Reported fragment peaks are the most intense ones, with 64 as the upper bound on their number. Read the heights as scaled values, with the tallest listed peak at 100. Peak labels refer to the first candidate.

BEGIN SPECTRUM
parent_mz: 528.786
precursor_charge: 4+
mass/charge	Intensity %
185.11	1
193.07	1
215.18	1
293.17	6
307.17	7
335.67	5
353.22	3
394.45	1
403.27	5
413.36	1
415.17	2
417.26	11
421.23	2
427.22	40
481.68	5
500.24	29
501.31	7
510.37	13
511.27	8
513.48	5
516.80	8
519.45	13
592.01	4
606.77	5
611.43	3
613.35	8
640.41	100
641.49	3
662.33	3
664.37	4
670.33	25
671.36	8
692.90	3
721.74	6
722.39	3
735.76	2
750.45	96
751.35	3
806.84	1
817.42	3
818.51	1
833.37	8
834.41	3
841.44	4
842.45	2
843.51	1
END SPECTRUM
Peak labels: 592.01: y9^2, 640.41: y10^2 +P, 427.22: y10^3, 750.45: y12^2 +GY, 353.22: b3 +HSQ, 500.24: b4 +F, 613.35: b5 +I, 307.17: b5^2, 670.33: b6 +G, 335.67: b6^2, 833.37: b7 +Y, 417.26: b7^2, 501.31: b4 M+1, 671.36: b6 M+1, 834.41: b7 M+1
Top hit: HSQFIGYPITLYLEK[Label:13C(6)15N(2)]ER[Label:13C(6)15N(4)]
ID confidence: 50%
Alternatives: HSQFLGYPITLYLEK[Label:13C(6)15N(2)]ER[Label:13C(6)15N(4)] (confidence 50%)
These differ only by I and L, which have the same mass.
Measured neutral mass: 2111.115 Da

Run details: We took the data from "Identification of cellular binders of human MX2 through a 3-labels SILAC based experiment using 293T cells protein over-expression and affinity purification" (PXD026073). The biological source of the sample is Homo sapiens. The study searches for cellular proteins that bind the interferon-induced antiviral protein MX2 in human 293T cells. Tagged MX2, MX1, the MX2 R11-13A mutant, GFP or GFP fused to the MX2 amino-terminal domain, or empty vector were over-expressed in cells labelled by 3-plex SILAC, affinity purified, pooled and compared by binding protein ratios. The sample: strain: 293T; material: cell lysate; extract: streptavidin affinity purification. The digesting enzyme was trypsin. The experiment used LTQ Orbitrap Velos as its mass spectrometer. Fragment tolerance: 0.5 m/z.